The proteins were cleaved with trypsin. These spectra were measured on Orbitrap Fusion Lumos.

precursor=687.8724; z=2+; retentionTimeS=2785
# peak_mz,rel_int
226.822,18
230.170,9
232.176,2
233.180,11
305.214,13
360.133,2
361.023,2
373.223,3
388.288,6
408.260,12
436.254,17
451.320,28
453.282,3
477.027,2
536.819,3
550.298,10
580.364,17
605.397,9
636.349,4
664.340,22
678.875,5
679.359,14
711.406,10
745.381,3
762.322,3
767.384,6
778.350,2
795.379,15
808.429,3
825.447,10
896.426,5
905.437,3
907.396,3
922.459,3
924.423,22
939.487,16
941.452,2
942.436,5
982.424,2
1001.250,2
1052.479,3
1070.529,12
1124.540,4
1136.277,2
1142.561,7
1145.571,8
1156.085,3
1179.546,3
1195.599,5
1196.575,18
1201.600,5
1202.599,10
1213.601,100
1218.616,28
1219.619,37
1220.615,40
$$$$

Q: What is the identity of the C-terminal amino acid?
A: Lysine, written K.

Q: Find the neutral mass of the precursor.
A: 1373.730 Da. Working: subtract the proton mass 1.00728 from the m/z, then multiply by 2.

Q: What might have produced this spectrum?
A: [+304.2071]-MGGNMQ[+0.9840]K[+304.2071] (secure)

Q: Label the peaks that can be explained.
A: y1 (451.320), y2 (580.364), y3 (711.406), y4 (825.447), y6 (939.487), b1 (436.254), b3 (550.298), b4 (664.340), b5 (795.379), b6 (924.423), y6-NH3 (922.459), b5-NH3 (778.350), b6-NH3 (907.396), a1 (408.260), a4 (636.349), a5 (767.384), a6 (896.426), prec-NH3²⁺ (679.359), int. GGNM (360.133), intact tag (305.214)

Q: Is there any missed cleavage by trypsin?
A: None were missed.